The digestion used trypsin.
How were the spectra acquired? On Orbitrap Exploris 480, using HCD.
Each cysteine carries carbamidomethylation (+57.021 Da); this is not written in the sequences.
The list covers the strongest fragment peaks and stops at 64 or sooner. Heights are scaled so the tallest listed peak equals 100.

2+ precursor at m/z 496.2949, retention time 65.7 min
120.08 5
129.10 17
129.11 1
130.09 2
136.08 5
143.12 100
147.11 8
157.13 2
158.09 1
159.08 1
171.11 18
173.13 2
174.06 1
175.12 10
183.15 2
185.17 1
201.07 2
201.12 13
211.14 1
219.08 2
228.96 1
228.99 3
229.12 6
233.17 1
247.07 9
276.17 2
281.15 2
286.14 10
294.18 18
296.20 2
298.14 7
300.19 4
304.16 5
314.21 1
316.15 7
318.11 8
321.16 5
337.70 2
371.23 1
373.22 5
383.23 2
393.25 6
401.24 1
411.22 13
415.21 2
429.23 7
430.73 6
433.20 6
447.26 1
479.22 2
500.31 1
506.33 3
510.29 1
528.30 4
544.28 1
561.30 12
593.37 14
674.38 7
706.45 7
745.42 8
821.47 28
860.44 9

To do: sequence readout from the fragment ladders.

The precursor appears at m/z 496.2949 with charge 2+; its neutral mass is 990.575 Da.

From a start of water plus a proton (19.018), the y ions read from the C-terminal end:
y1 147.11: +128.09 = K
y2 294.18: +147.07 = F
y3 393.25: +99.07 = V
y4 506.33: +113.08 = L/I
y5 593.37: +87.04 = S
y6 706.45: +113.08 = L/I
y7 821.47: +115.02 = D
Between the last y ion and the whole peptide (MH+): 170.11 = a gap, perhaps A + V, or G + L/I

b series (read from the N-terminus; start 1.007, a proton):
b2 171.11: +170.10 = a gap, perhaps A + V, or G + L/I
b3 286.14: +115.03 = D

Combined: [170.10 Da]DLSLVFK. These steps give only the mass of each gap. L stands for leucine or isoleucine, which have the same mass.

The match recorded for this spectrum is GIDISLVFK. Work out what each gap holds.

GI weighs 170.106, for the gap of 170.10.
Its calculated mass is 990.575 Da, and the precursor gives 990.575.

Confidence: 0.99
Fragment ions: y1 (147.11); y2 (294.18); y3 (393.25); y4 (506.33); y5 (593.37); y6 (706.45); y7 (821.47); b2 (171.11); b3 (286.14); y1-18 (129.10); y1-17 (130.09); y2-18 (276.17); a2 (143.12); internal-IS-28 (173.13); internal-IS (201.12); internal-ID (229.12); internal-ISL-18 (296.20); internal-DIS-18 (298.14); internal-SLV (300.19); internal-ISL (314.21); internal-DIS (316.15); internal-IDIS (429.23); imm(F) (120.08)